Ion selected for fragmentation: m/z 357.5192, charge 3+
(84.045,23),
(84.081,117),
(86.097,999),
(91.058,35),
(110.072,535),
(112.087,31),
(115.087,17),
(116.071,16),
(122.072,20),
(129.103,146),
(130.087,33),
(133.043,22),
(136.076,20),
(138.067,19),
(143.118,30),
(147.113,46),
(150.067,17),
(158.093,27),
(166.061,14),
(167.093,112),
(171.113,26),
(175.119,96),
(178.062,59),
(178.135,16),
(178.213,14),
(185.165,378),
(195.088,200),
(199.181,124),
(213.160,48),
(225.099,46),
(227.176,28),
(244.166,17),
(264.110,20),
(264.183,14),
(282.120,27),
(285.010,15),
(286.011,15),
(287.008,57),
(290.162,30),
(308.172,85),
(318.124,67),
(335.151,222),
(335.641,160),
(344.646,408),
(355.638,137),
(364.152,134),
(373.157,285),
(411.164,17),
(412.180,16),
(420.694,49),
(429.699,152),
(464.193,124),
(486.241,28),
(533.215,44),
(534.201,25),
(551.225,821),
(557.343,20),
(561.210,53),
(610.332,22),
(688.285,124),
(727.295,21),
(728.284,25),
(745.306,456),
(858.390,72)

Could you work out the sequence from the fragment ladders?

The neutral mass is 1069.536 Da for the 3+ precursor at m/z 357.5192.

y series, C-terminal end first, starting from the mass of water plus a proton (19.018):
y1 175.119: +156.101 = R
y2 335.151: +160.032 = C(+57.02)
y3 464.193: +129.042 = E
y4 551.225: +87.032 = S
y5 688.285: +137.060 = H
y6 745.306: +57.021 = G
y7 858.390: +113.084 = L/I
MH+ exceeds the last y ion by 212.15, corresponding to a gap that could be L/I + V

These singly charged ions give only part of the sequence: <gap 212.15>LGHSEC[Carbamidomethyl]R. L = Leu or Ile.

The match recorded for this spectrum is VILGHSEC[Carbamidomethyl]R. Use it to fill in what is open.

212.15 Da is VI, whose residues add up to 212.152.
Peptide mass: 1069.534 Da (calculated).

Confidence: very high, 99%
Ions assigned: imm. L/I 86.097 | y4 551.225 | imm. H 110.072 | y6 745.306 | y5 2+ 344.646 | a2 185.165 | y6 2+ 373.157 | y2 335.151 | int(GH) 195.088 | y5-H2O 2+ 335.641 | y7 2+ 429.699 | y6-H2O 2+ 364.152 | y3 464.193 | int(IL-CO) 199.181 | y5 688.285 | int(GH-CO) 167.093 | y1 175.119 | int(LGH) 308.172 | y7 858.390 | y2-NH3 318.124 | y7-H2O 2+ 420.694 | b2 213.160 | int(HS) 225.099 | y4-H2O 533.215 | imm. R-NH3 112.087 | int(LG-CO) 143.118 | y8 2+ 486.241 | int(IL) 227.176 | int(GHS) 282.120 | y1-NH3 158.093 | int(LG) 171.113 | y4-NH3 534.201 | y6-NH3 728.284 | imm. E-H2O 84.045 | imm. C(cam) 133.043 | y6-H2O 727.295 | int(GHS-H2O) 264.110 | int(GHSE) 411.164